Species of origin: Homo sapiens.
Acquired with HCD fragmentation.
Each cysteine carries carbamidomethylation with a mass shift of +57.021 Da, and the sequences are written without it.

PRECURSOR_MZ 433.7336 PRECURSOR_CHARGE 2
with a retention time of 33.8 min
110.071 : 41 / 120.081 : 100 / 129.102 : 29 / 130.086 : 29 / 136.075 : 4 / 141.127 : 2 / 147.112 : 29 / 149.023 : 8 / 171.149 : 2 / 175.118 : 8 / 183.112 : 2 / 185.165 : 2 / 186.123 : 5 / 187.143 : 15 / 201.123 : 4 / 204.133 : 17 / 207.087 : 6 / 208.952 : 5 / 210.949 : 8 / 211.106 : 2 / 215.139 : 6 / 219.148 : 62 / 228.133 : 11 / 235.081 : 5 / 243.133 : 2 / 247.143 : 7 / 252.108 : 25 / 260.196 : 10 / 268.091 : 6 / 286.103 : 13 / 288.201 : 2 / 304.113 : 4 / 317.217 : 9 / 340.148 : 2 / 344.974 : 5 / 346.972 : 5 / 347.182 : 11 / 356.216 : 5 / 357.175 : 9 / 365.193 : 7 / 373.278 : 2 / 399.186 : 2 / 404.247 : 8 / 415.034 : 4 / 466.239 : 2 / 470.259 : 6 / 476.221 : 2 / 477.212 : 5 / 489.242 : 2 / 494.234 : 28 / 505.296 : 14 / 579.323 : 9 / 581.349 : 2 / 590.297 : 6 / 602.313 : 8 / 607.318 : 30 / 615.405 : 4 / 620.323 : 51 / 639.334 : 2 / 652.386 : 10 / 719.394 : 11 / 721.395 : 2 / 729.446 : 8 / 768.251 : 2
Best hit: FVDTSLGK [99%]
PTMs: none
Molecular formula: C39H63N9O13
From protein: DNA mismatch repair protein Msh6 (MSH6, P52701)
Protein positions: 560-567
Stretches of unproven order: none
Ion assignments: y1 = 147.112 | y2 = 204.133 | y3 = 317.217 | y4 = 404.247 | y5 = 505.296 | y6 = 620.323 | y7 = 719.394 | b2 = 247.143 | y1-H2O = 129.102 | y1-NH3 = 130.086 | y2-H2O = 186.123 | y6-H2O = 602.313 | a2 = 219.148 | int(SL-H2O) = 183.112 | int(SL) = 201.123 | int(DTS-H2O) = 286.103 | int(DTS) = 304.113 | imm(F) = 120.081